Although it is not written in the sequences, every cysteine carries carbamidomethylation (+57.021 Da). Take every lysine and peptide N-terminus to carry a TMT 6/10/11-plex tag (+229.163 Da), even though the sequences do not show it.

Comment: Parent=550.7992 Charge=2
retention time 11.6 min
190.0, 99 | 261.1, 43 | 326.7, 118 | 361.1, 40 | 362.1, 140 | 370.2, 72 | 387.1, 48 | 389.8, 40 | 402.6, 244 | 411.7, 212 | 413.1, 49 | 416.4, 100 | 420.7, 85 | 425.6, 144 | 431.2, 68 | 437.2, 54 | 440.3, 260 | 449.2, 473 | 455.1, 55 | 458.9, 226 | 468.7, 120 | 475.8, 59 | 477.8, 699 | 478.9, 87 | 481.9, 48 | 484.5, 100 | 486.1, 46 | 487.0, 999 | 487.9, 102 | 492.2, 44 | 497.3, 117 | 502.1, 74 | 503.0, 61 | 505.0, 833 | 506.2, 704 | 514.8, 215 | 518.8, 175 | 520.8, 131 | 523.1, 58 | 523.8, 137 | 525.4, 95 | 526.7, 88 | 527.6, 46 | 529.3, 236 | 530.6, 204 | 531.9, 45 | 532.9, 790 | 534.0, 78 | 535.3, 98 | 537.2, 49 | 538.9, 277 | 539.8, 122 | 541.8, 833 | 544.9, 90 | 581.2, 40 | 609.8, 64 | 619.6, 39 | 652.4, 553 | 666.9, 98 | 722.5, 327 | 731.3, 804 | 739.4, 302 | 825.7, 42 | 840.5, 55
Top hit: VSHVSTGGGA (confident, 99%)
Modified residues: only the fixed ones; Elemental formula: C43[13C]4H78N13[15N]O16; Calculated mass: 1099.5825 Da; Cleavages seen: 5 of 9; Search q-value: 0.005; Neutral mass: 1099.584 Da; Peptide ends: one end was not made by the enzyme; Order taken from the database: V1-S2, H3-V4, G9-A10
Matched peaks: y4 (261.1); y5 (362.1); b2 (416.4); y6-H2O (431.2); y6 (449.2); b8++ (477.8); a3 (525.4); b3-H2O (535.3); precursor-H2O++ (541.8); b4 (652.4); b5 (739.4); b6 (840.5)

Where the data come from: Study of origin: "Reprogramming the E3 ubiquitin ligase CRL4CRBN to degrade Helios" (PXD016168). Derived from Homo sapiens. Recorded for this sample: run type: fraction series; strain: Jurkat; material: cells; health: T-cell acute lymphoblastic leukemia cell line; time: 4 hours; tmt channels: vehicle (DMSO) x3, ALV1 1 µM, ALV2 1 µM; fraction: 1. Peptides were produced with trypsin as the protease. Instrument: Orbitrap Fusion Lumos (fragmentation by CID). Expect fragment mass errors of up to 0.5 m/z.